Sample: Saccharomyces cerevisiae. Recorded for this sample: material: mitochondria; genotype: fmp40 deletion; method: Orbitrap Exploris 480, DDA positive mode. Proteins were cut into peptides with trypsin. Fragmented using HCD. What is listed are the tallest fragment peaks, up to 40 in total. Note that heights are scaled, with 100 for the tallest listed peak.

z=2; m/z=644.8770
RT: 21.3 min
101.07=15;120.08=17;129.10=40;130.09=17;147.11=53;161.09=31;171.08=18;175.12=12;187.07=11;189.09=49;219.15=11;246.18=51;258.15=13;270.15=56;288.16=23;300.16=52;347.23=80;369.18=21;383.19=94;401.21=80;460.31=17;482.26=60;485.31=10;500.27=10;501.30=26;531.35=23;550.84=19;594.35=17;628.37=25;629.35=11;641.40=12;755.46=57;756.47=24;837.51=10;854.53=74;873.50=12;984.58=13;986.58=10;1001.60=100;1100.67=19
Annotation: 147.11 y1; 485.31 y4; 755.46 y6; 854.53 y7; 1001.60 y8; 501.30 y8^2; 1100.67 y9; 550.84 y9^2; 594.35 y10^2; 189.09 b2; 288.16 b3; 129.10 y1-H2O; 130.09 y1-NH3; 258.15 y2-NH3; 984.58 y8-NH3; 171.08 b2-H2O; 270.15 b3-H2O; 161.09 a2; 101.07 Imm-Q; 120.08 Imm-F
Leading candidate: TSVFVNRPLQK (very high, 99%)
PTMs: none | Matched intensity: 52% | Bonds covered: 7 of 10 | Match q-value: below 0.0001 | From protein: Alpha-ketoglutarate dehydrogenase subunit 4, mitochondrial (YMR31, P19955) | Protein's organism: Saccharomyces cerevisiae | Observed mass: 1287.739 Da | Order not fixed by the main ion series: N6-R7, P8-Q10